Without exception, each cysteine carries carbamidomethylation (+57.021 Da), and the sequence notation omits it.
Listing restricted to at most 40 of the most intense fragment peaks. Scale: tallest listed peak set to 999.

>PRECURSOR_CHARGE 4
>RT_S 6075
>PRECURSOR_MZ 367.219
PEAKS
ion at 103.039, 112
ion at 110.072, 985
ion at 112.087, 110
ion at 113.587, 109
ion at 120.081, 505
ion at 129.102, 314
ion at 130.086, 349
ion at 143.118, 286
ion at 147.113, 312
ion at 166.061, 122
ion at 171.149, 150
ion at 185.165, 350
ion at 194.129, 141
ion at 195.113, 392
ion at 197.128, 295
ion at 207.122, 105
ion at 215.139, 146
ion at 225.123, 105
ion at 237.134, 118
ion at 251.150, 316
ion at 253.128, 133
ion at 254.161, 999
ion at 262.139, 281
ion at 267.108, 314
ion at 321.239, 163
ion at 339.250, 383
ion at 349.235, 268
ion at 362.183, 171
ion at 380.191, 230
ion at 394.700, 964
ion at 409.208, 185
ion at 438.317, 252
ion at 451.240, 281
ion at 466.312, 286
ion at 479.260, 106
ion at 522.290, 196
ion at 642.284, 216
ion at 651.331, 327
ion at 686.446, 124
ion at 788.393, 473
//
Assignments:
y1 +K: 147.113
y2 +D: 262.139
y3 +F: 409.208
y4 +L: 522.290
y5 +E: 651.331
y6 +H: 788.393
y6++: 394.700
y7++ +I: 451.240
b2 +RP: 254.161
b4 +LV: 466.312
y1-H2O: 129.102
y1-NH3: 130.086
b2-NH3: 237.134
b3-H2O: 349.235
a3: 339.250
a4: 438.317
internal IH: 251.150
internal HE: 267.108
internal IHE-H2O: 362.183
internal IHE: 380.191
internal VIHE: 479.260
imm(H): 110.072
imm(R-NH3): 112.087
imm(F): 120.081
Plausible peptides:
1) RPLVVIHELFDK	confident
Chemical formula: C69H112N18O17
Monoisotopic mass: 1464.8453 Da
Measured neutral mass: 1464.847 Da
Order not fixed by the main ion series: R1-P2, L3-V4

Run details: Source species: Homo sapiens. The sample: material: cultured cells; method: SILAC triplex (light, medium, heavy), Q Exactive HCD DDA; mixed cell types: embryonic stem cells, embryonic stem cell-derived MSC, bone marrow-derived MSC; extract: nuclear protein fraction; fraction: 8. Protein cleavage by trypsin. The fragmentation method was HCD.